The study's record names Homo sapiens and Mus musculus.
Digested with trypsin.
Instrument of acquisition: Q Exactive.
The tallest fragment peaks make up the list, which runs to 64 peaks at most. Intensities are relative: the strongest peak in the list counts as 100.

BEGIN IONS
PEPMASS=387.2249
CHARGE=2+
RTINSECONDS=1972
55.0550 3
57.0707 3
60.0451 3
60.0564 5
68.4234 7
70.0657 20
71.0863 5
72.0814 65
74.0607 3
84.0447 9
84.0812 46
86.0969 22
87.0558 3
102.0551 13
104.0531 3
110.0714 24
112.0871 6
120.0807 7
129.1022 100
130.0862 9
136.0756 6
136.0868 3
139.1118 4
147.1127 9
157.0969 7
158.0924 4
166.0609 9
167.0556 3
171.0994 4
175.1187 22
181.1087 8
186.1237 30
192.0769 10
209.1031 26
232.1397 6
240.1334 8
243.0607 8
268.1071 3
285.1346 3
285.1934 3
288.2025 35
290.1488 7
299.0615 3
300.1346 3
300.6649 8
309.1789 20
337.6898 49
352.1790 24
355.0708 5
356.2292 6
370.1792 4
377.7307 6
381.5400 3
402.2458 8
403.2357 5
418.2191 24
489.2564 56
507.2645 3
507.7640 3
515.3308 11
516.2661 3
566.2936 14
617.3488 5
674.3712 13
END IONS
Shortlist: {"VGKAWGR": "very strong"}
Modifications: none | Theoretical neutral mass: 772.4344 Da | Mass error: +1.1 ppm | Cleavages seen: 6 of 6 | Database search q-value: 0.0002 | Neutral mass: 772.435 Da
Labelled peaks:
129.1022 a2
72.0814 imm(V)
489.2564 y4
337.6898 y6 2+
84.0812 imm(K-NH3)
186.1237 int GK
418.2191 y3
175.1187 y1
309.1789 y5 2+
674.3712 y6
300.6649 y5-NH3 2+
157.0969 b2
232.1397 y2
356.2292 b4
112.0871 imm(R-NH3)
617.3488 y5
158.0924 y1-NH3
285.1934 b3